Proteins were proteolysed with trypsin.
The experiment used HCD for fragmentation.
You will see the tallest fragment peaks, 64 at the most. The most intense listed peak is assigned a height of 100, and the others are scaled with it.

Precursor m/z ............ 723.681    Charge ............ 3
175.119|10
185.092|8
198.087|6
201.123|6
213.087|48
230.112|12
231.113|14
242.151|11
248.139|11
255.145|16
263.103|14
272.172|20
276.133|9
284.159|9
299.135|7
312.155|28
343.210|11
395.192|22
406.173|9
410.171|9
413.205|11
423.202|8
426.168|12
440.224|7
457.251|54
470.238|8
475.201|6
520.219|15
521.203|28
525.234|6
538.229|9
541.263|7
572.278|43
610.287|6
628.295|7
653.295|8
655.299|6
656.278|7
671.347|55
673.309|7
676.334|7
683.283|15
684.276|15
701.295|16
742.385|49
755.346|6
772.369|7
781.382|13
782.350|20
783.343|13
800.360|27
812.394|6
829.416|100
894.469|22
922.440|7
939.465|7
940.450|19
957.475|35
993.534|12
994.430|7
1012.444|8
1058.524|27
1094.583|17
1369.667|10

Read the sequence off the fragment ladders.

Precursor at m/z 723.681 and 3+, hence neutral mass 2168.021 Da.

The y ladder begins at 19.018 (water plus a proton) and is read from the C-terminus:
y1 175.119: +156.101 = R
y2 272.172: +97.053 = P
y3 343.210: +71.038 = A
y4 457.251: +114.041 = N
y5 572.278: +115.027 = D
y6 671.347: +99.069 = V
y7 742.385: +71.038 = A
y8 829.416: +87.031 = S
y9 957.475: +128.059 = Q
y10 1058.524: +101.049 = T
y? 1369.667: +311.143 = an unresolved gap
From the last y ion up to MH+: 799.36 = an unresolved gap

From a start of one proton (1.007), the b ions read from the N-terminal end:
b2 276.133: +275.126 = a gap consistent with F + Q, or K + M(+15.99)
b3 423.202: +147.069 = F
b4 538.229: +115.027 = D
b5 701.295: +163.066 = Y
b6 800.360: +99.065 = V
b8 1012.444: +212.084 = a gap consistent with D + P

b 1012.444 plus y 1058.524 differs from the neutral mass plus two protons by 99.07 = V

These singly charged ions give only part of the sequence: [275.126 Da]FDYV[212.084 Da]VTQSAVDNAPR.

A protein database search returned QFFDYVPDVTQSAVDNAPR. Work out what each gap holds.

275.126 = QF (calculated 275.127)
212.084 = PD (calculated 212.080)
The peptide's calculated mass is 2168.017 Da.

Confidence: 0.99
Matched peaks: 175.119: y1 +R; 272.172: y2 +P; 343.210: y3 +A; 457.251: y4 +N; 572.278: y5 +D; 671.347: y6 +V; 742.385: y7 +A; 829.416: y8 +S; 957.475: y9 +Q; 1058.524: y10 +T; 1369.667: y13 +PDV; 276.133: b2 +QF; 423.202: b3 +F; 538.229: b4 +D; 701.295: b5 +Y; 800.360: b6 +V; 1012.444: b8 +PD; 255.145: y2-17; 440.224: y4-17; 812.394: y8-17; 939.465: y9-18; 940.450: y9-17; 470.238: y9-18^2+; 628.295: y12-17^2+; 676.334: y13-18^2+; 406.173: b3-17; 520.219: b4-18; 521.203: b4-17; 683.283: b5-18; 782.350: b6-18; 783.343: b6-17; 994.430: b8-18; 248.139: a2; 772.369: a6; 185.092: internal PD-28; 201.123: internal VT; 213.087: internal PD; 230.112: internal TQ; 263.103: internal FD; 312.155: internal VPD; 410.171: internal FFD; 413.205: internal PDVT; 426.168: internal FDY; 525.234: internal FDYV; 541.263: internal PDVTQ